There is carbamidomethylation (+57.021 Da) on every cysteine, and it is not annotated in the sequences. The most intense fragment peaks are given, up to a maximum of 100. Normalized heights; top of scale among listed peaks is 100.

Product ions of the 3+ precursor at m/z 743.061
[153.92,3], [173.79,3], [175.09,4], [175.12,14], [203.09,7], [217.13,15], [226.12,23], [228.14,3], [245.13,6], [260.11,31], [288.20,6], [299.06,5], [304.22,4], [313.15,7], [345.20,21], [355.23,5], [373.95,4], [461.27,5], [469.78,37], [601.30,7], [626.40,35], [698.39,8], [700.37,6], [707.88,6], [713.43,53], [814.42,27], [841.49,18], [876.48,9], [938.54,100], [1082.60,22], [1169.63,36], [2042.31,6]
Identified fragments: 175.12 = y1; 288.20 = y2; 626.40 = y5; 713.43 = y6; 841.49 = y7; 938.54 = y8; 469.78 = y8++; 1082.60 = y10; 1169.63 = y11; 203.09 = b2; 260.11 = b3; 601.30 = b6; 700.37 = b7; 814.42 = b8; 175.09 = a2; 217.13 = int PF-CO; 226.12 = int PQ; 245.13 = int PF; 313.15 = int SPQ; 355.23 = int QLI
Peptide candidates:
  MAGILDVNPFSGSPQSPQLIR, 0.99
PTMs: none | Formula: C98H159N27O30S | Monoisotopic mass: 2226.1467 Da | Cleavages seen: 13 of 20 | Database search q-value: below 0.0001 | Protein's organism: Mus musculus

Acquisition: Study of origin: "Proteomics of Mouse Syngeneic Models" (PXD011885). The biological source of the sample is Mus musculus. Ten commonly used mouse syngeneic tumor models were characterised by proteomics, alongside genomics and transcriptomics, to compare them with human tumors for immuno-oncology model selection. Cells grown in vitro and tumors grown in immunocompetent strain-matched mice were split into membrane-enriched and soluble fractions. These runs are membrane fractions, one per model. The sample: strain: EL4; tumor type: T cell lymphoma; extract: membrane-enriched fraction. Proteins were proteolysed with trypsin. MS instrument: Q Exactive | fragmentation: HCD.